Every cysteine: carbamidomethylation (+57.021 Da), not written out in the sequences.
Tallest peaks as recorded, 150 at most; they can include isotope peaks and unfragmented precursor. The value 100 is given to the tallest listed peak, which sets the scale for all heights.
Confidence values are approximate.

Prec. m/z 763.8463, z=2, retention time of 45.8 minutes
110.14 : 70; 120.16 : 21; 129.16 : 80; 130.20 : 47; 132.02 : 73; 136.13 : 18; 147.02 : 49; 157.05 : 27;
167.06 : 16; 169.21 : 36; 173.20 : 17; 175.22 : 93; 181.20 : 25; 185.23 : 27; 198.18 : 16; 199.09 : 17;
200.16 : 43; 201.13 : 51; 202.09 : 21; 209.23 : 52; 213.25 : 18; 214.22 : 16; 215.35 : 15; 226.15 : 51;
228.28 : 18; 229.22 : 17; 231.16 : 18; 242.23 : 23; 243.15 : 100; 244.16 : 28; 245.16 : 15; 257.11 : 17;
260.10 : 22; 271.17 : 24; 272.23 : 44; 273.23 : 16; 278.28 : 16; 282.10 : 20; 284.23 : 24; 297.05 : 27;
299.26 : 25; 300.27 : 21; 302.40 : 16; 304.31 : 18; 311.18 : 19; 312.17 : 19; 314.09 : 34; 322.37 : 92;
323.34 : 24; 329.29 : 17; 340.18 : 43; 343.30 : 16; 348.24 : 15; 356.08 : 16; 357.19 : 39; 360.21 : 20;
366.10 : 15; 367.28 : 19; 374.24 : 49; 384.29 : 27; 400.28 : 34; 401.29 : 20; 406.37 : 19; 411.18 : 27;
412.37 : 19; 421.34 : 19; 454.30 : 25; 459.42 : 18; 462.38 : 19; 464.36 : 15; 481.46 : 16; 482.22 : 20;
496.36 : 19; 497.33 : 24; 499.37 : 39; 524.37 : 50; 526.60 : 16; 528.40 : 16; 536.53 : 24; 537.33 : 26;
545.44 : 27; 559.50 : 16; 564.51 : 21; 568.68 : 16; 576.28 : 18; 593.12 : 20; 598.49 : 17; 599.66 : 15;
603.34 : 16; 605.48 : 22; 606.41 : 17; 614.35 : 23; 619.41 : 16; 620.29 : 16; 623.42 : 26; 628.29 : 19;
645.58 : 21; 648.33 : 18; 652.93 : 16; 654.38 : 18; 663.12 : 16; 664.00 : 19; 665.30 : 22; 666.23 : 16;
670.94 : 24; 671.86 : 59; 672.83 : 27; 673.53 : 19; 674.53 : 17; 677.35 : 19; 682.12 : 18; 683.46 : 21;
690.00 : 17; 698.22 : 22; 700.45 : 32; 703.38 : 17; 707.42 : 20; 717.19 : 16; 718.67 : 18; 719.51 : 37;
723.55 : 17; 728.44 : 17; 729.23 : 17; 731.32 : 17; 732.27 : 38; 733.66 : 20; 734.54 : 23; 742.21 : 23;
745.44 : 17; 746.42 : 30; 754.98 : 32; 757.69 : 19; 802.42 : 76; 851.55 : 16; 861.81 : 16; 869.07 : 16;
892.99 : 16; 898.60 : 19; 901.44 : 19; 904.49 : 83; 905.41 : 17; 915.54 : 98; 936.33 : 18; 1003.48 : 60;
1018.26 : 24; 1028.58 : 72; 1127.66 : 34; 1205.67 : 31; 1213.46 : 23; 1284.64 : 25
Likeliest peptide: NQASDW(diox)QQYNIK
Probability correct: 85%
Also possible: none
Calculated mass: 1525.6797 Da
Mass error: -1.1 ppm
Share of listed intensity explained: 15%
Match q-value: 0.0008
Neutral mass: 1525.678 Da
Order not fixed by the main ion series: N1-Q2, S4-Q7
Fragment annotation:
y1: 147.02
y2: 260.10
y3: 374.24
y4: 537.33
y5: 665.30
y9: 1213.46
y10: 1284.64
b2: 243.15
b3: 314.09
y1-H2O: 129.16
y2-H2O: 242.23
b2-NH3: 226.15
b3-NH3: 297.05
b4-NH3: 384.29
precursor-H2O++: 754.98
Y immonium: 136.13

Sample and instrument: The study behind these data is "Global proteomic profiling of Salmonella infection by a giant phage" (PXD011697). This one is from Salmonella phage SPN3US. Recorded for this sample: material: cells; medium: M9CA medium with glucose. Proteolysis: trypsin. Instrument = Orbitrap Fusion Lumos. Fragment m/z values are accurate only to about 0.5.